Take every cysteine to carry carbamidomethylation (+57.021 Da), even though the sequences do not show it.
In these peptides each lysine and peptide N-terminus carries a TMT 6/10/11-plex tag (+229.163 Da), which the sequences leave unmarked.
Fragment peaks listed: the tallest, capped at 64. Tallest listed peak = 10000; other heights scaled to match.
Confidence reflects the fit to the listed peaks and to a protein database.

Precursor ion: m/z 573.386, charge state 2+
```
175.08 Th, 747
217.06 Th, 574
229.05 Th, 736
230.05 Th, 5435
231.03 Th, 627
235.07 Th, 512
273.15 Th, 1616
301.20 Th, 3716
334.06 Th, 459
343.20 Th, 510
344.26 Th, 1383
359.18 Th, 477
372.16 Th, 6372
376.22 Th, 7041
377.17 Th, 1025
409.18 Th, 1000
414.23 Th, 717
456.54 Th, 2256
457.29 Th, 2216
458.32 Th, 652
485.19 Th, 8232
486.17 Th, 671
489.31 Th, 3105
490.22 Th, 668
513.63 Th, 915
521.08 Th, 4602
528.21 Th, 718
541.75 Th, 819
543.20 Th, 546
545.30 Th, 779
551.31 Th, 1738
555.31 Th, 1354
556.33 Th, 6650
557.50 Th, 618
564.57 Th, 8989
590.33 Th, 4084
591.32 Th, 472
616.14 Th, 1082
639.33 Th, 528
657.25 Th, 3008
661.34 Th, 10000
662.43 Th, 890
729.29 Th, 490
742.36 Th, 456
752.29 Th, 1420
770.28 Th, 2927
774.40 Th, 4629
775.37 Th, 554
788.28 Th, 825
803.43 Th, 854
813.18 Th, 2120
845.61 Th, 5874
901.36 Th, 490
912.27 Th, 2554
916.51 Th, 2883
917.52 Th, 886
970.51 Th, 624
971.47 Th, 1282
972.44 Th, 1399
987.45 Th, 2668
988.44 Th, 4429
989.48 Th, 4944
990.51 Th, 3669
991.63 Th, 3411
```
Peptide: AAIATIK
Match confidence: near certain, 99%
Modifications: only the fixed ones
Chemical formula: C47[13C]8H98N10[15N]2O13
Explained intensity: 60%
Bond coverage: 6 of 6
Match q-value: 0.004
Observed mass: 1144.757 Da
Cleavage: one end was not made by the enzyme
Annotated peaks: 273.15 is a1 | 301.20 is b1 | 344.26 is a2 | 359.18 is y1-NH3 | 372.16 is b2 | 376.22 is y1 | 377.17 is y1 isotope | 457.29 is a3 | 485.19 is b3 | 486.17 is b3 isotope | 489.31 is y2 | 490.22 is y2 isotope | 528.21 is a4 | 556.33 is b4 | 557.50 is b4 isotope | 564.57 is precursor-H2O 2+ | 590.33 is y3 | 591.32 is y3 isotope | 639.33 is b5-H2O | 657.25 is b5 | 661.34 is y4 | 662.43 is y4 isotope | 742.36 is a6 | 752.29 is b6-H2O | 770.28 is b6 | 774.40 is y5 | 775.37 is y5 isotope | 845.61 is y6

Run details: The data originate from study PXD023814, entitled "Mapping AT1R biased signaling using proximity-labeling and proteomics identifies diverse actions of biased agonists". Sample from Homo sapiens. Sample conditions: material: cells (streptavidin-enriched proximity-labeled proteins); genotype: doxycycline-inducible AT1R-APEX overexpression; extract: biotin-streptavidin enrichment; method: TMT multiplexed labeling, Orbitrap. Enzyme: trypsin. Fragmentation was carried out by CID. Fragment m/z values are accurate only to about 0.5.